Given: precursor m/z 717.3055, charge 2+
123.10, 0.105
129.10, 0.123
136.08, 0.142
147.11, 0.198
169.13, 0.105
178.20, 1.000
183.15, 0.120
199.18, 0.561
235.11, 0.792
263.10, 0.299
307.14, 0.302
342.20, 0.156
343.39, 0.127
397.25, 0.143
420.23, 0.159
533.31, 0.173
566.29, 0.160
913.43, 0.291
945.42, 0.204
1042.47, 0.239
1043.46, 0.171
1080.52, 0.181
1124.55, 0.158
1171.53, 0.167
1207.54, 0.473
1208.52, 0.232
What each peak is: 235.11: a2, 307.14: y2, 263.10: b2, 913.43: y7, 1042.47: y8, 147.11: y1, 533.31: y4, 420.23: y3, 136.08: imm. Y, 129.10: y1-H2O
Peptide call: DFEEGC[+57.0215]YLLC[+57.0215]K, 0.99
Formula: C62H92N14O21S2; Precursor mass error: -2.7 ppm; Share of listed intensity explained: 40%; Bond coverage: 7 of 10; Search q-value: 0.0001; From protein: Dihydroxyacetone phosphate acyltransferase (GNPAT, O15228); Observed mass: 1432.596 Da; Residues whose order the peaks leave open: D1-F2, G5-Y7

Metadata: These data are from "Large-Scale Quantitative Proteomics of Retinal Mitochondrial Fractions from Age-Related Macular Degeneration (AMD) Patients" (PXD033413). Biological source: Homo sapiens. Conditions of this sample: material: retinal pigment epithelium, organelle-enriched fraction; clinical group: early AMD (Minnesota Grading System stage 2). The proteins were cleaved with trypsin. Source instrument: Orbitrap Fusion Lumos.